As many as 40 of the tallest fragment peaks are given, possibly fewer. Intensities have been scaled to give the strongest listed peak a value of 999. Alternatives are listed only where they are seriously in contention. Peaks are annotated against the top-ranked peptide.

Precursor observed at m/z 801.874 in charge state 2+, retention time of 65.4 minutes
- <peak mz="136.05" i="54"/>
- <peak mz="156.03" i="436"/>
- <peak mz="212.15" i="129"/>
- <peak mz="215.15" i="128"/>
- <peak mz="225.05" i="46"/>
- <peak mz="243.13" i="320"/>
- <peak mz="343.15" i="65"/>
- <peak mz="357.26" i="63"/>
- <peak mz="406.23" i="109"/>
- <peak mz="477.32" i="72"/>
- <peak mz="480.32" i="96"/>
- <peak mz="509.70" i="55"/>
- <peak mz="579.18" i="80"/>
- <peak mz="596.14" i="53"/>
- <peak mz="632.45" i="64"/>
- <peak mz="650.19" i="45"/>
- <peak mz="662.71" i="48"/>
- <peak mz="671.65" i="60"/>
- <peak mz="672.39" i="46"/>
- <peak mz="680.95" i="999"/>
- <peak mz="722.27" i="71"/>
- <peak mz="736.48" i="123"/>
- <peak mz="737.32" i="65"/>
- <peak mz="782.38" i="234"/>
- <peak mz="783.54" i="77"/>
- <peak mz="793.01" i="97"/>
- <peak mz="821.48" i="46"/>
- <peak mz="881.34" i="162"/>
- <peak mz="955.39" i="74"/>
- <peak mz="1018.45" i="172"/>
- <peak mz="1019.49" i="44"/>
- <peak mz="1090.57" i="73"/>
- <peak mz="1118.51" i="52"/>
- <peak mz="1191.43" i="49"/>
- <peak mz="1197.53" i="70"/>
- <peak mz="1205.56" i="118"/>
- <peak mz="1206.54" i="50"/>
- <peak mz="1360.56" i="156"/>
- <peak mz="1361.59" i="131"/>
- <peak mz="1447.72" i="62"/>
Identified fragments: y1 +H 156.03, y3 +YS 406.23, y4 +A 477.32, y7 +ASF 782.38, y8 +V 881.34, y9 +H 1018.45, y9++ 509.70, y11++ +NM 632.45, b6 722.27, b7 +V 821.48, b11 1197.53, b13 +YS 1447.72, y13-H2O++ 736.48, a2 215.15, b2 or y2 243.13, y12++ or b12++ 680.95, y12 or b12 1360.56, parent-H2O++ 793.01, imm(Y) 136.05, y7 isotope 783.54, y9 isotope 1019.49
Peptide call: IEPNMHVASFAYSH
Reliability: 0.99
Alternative assignments: nothing close
Molecular formula: C72H103N19O21S
Calculated monoisotopic mass: 1601.7297 Da
Intensity explained: 73%
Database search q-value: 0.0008
Neutral mass: 1601.733 Da
Termini: one end was not made by the enzyme

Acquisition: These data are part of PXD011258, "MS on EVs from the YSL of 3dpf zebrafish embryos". The sample originates from Danio rerio. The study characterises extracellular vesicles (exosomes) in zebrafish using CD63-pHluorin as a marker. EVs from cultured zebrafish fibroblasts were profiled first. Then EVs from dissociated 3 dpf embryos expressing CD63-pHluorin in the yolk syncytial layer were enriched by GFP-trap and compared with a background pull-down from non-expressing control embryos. Conditions of this sample: material: extracellular vesicles. Enzyme: trypsin. MS/MS on LTQ Orbitrap, fragmentation by HCD. Fragment m/z values are accurate only to about 0.5.